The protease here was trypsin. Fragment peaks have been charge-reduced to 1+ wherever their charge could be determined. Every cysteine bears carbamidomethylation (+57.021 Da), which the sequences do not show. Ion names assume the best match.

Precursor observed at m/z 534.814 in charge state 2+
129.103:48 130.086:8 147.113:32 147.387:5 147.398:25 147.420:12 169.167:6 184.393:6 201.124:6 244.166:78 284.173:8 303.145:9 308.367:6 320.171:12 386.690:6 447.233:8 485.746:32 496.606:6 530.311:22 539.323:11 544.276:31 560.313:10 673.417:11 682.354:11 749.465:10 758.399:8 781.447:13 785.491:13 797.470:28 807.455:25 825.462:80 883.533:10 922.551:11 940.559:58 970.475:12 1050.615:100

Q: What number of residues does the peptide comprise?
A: Peptide length = 9 residues.

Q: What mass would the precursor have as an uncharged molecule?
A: Computed: 1067.613 Da. Method: (m/z − 1.00728) × 2.

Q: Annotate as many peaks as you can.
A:
147.113 y1
244.166 y2
539.323 y5
320.171 b2
530.311 b4
825.462 b7
129.103 y1-H2O
130.086 y1-NH3
303.145 b2-NH3
807.455 b7-H2O
797.470 a7

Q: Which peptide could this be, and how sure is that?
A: YRPLPPTPK
Assignment confidence: very high

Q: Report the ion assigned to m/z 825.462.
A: m/z 825.462 is labelled b7, which refers to the first 7 residues (YRPLPPT), charge 1+.

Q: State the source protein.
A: non-specific serine/threonine protein kinase (LOC118262253, A0A9R0DU80, Spodoptera frugiperda), residues 423 to 431 (other genes whose proteins hold it: 2).